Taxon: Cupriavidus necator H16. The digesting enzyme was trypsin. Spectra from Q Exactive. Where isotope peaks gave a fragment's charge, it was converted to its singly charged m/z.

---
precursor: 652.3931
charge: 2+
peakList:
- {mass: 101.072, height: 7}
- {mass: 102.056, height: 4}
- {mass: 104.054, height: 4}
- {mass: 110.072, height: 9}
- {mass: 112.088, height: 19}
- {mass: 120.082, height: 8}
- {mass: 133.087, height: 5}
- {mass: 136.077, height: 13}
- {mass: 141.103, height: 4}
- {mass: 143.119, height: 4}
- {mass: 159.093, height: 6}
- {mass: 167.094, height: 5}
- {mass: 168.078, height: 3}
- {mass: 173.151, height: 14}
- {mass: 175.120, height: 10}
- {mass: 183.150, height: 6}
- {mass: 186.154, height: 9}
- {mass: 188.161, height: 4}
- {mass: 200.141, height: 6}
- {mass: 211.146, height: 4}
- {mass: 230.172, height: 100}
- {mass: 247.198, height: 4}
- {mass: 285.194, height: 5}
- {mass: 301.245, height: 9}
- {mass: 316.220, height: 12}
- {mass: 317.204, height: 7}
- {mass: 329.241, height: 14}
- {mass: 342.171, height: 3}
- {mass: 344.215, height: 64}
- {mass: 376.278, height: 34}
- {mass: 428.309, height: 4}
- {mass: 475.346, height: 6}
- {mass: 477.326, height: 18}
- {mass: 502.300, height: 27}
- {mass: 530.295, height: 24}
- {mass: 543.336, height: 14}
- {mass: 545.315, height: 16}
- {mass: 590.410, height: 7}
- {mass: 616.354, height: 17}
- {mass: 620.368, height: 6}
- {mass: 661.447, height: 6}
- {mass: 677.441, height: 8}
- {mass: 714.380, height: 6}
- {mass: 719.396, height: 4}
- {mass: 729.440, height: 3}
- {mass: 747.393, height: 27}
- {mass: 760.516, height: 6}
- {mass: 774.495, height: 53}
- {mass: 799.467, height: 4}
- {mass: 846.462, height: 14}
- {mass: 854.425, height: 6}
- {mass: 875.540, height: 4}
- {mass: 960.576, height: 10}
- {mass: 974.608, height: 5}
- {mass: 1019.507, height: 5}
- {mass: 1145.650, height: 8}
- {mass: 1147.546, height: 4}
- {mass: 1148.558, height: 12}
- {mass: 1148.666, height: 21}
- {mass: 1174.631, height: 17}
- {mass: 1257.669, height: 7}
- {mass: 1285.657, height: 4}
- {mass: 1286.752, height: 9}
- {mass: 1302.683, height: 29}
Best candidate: [+229.1629]-NWPSITK[+229.1629]
Conf.: high, 99%
Formula: C55[13C]8H100N12[15N]2O15 | Precursor mass error: +1.1 ppm | Share of listed intensity explained: 46% | Bonds covered: 6 of 6 | Protein match: Ferredoxin (H16_A2591, Q0K8J7) | Position in protein: 78-84 | Species: Cupriavidus necator | Measured neutral mass: 1302.772 Da | Residues the ladder does not order: none
Fragment matches:
376.278: y1
477.326: y2
590.410: y3
677.441: y4
774.495: y5
960.576: y6
344.215: b1
530.295: b2
714.380: b4
316.220: a1
502.300: a2
159.093: Imm-W
230.172: whole tag